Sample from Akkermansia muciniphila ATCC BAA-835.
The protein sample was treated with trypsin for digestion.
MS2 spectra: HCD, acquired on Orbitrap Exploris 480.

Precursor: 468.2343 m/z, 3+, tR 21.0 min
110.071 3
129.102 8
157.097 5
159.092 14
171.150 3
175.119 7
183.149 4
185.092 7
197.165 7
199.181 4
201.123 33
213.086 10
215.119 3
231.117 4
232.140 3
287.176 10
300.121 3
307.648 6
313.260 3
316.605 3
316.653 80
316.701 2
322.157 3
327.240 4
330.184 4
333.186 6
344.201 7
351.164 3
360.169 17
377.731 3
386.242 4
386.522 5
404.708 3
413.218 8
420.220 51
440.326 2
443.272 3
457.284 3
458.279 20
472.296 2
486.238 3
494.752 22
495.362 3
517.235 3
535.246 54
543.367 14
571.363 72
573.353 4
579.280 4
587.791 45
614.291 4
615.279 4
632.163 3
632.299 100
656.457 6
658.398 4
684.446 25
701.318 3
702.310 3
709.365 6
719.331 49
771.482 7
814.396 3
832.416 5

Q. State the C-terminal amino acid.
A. Arginine, R.

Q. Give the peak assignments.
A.
175.119 y1
573.353 y4
287.176 y4++
413.218 y6++
494.752 y7++
587.791 y8++
404.708 y6-NH3++
486.238 y7-NH3++
579.280 y8-NH3++
201.123 a2
110.071 imm. H
159.092 imm. W

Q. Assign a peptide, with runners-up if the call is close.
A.
1. DIWYHDERIR (99%)
Looks chimeric with: KVVMIISPDSTGR [z=3] - y2 232.140, b3 327.240, y3 333.186, y4 420.220, b4 458.279, y5 535.246, b5 571.363, y6 632.299, b6 684.446, y7 719.331, b7 771.482, y8 832.416